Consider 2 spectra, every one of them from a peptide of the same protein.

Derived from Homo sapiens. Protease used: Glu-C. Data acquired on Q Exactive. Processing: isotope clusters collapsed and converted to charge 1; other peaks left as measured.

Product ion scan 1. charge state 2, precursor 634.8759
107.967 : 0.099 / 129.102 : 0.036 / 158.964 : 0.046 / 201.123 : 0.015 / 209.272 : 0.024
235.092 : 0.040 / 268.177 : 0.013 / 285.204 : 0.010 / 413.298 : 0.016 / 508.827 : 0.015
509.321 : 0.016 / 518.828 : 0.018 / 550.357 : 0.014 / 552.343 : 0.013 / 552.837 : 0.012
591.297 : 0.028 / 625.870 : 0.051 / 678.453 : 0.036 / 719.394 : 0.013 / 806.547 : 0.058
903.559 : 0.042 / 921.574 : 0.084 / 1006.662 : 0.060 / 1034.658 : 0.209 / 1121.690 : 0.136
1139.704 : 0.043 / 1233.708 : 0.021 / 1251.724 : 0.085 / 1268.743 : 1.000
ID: KRKHKKDISE
Estimated confidence: confident
Labelled peaks:
235.092: y2 +SE
591.297: y5 +KDI
719.394: y6 +K
285.204: b2 +KR
413.298: b3 +K
550.357: b4 +H
678.453: b5 +K
806.547: b6 +K
921.574: b7 +D
1034.658: b8 +I
1121.690: b9 +S
268.177: b2-NH3
903.559: b7-H2O
508.827: b8-H2O 2+
509.321: b8-NH3 2+
552.343: b9-H2O 2+
552.837: b9-NH3 2+
1006.662: a8
625.870: parent-H2O 2+
1268.743: parent

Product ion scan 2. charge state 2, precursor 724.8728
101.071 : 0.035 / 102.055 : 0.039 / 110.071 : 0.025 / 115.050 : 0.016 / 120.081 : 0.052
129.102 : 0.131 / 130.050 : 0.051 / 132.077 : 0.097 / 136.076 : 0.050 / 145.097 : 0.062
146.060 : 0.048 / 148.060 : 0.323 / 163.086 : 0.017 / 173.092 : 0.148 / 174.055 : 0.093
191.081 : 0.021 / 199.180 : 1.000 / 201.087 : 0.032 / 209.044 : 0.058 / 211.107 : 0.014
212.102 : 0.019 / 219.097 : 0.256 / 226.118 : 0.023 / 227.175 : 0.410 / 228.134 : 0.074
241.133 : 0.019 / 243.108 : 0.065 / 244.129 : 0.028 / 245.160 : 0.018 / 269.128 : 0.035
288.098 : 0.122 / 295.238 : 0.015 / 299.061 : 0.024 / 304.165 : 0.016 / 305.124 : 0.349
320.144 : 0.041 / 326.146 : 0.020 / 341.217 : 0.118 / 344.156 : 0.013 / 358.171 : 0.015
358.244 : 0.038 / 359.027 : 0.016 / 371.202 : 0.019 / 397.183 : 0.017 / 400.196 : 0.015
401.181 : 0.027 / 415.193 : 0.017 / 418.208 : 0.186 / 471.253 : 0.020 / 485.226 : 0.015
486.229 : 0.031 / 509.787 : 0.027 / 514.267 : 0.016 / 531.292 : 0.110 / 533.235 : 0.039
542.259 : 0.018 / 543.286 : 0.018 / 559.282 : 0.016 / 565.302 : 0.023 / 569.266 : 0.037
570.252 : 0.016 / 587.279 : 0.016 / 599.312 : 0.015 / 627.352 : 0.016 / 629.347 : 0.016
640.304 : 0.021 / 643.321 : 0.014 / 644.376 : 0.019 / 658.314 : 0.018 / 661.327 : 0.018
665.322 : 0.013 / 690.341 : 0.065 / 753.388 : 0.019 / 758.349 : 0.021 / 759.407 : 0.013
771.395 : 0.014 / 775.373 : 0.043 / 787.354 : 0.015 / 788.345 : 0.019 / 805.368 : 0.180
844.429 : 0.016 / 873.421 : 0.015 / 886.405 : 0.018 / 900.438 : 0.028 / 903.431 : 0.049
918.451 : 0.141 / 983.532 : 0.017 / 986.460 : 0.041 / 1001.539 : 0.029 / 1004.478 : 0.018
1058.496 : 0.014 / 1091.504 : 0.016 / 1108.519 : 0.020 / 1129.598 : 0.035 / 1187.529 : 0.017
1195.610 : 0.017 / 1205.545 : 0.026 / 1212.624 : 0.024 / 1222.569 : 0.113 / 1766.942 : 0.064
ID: IINW(+3.99)LDKNQTAE
Estimated confidence: fairly confident
Labelled peaks:
148.060: y1 +E
219.097: y2 +A
320.144: y3 +T
690.341: y6 +KNQ
805.368: y7 +D
918.451: y8 +L
1108.519: y9 +W(+3.99)
1222.569: y10 +N
227.175: b2 +II
341.217: b3 +N
531.292: b4 +W(+3.99)
644.376: b5 +L
759.407: b6 +D
1001.539: b8 +KN
1129.598: b9 +Q
565.302: b9 2+
130.050: y1-H2O
201.087: y2-H2O
787.354: y7-H2O
788.345: y7-NH3
900.438: y8-H2O
1091.504: y9-NH3
1205.545: y10-NH3
514.267: b4-NH3
627.352: b5-NH3
983.532: b8-H2O
199.180: a2
145.097: internal TA-CO
173.092: internal TA
228.134: internal IN
243.108: internal NQ
244.129: internal DK
304.165: internal W(+3.99)L
305.124: internal NW(+3.99)
326.146: internal NQT-H2O
344.156: internal NQT
358.171: internal DKN
371.202: internal KNQ
415.193: internal NQTA
418.208: internal INW(+3.99)
471.253: internal LDKN
486.229: internal DKNQ
533.235: internal NW(+3.99)LD
101.071: Imm-Q
102.055: Imm-E

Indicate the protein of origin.
Heat shock cognate 71 kDa protein (HSPA8, P11142).

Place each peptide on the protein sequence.
KRKHKKDISE (246-255), IINWLDKNQTAE (577-588).

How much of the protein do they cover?
Sequence coverage: 22/646 residues, 3%.